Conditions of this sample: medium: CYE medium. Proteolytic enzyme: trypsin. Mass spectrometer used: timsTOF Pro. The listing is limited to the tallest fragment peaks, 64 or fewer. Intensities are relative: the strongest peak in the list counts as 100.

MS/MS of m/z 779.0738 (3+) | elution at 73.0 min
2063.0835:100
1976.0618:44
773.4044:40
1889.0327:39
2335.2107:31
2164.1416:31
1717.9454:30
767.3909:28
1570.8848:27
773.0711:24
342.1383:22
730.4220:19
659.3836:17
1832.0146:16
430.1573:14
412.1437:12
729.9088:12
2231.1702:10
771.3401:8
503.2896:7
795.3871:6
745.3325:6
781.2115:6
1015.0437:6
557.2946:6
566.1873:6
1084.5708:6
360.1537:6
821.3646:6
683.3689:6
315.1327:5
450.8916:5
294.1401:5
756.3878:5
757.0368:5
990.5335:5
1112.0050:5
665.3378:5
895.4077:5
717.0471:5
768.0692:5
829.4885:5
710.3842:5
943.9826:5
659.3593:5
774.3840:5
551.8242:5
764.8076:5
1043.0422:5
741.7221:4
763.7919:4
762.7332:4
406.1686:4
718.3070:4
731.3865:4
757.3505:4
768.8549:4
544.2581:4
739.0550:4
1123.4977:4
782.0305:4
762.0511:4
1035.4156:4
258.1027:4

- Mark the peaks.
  {"503.2896": "y4", "659.3836": "y6", "730.4220": "y7", "829.4885": "y8", "1570.8848": "y15", "1717.9454": "y16", "1832.0146": "y17", "1889.0327": "y18", "1976.0618": "y19", "2063.0835": "y20", "2164.1416": "y21", "360.1537": "b4", "342.1383": "b4-H2O", "430.1573": "b5-NH3", "773.0711": "parent-H2O^3+", "773.4044": "parent-NH3^3+", "2335.2107": "parent"}

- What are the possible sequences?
  NGTSSGNFLNELSGKVAGVNITR - 99%

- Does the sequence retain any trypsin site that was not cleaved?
  1, located after K15.

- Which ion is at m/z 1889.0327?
  At m/z 1889.0327 the ion is y18, which denotes the last 18 residues (GNFLNELSGKVAGVNITR), charge 1+.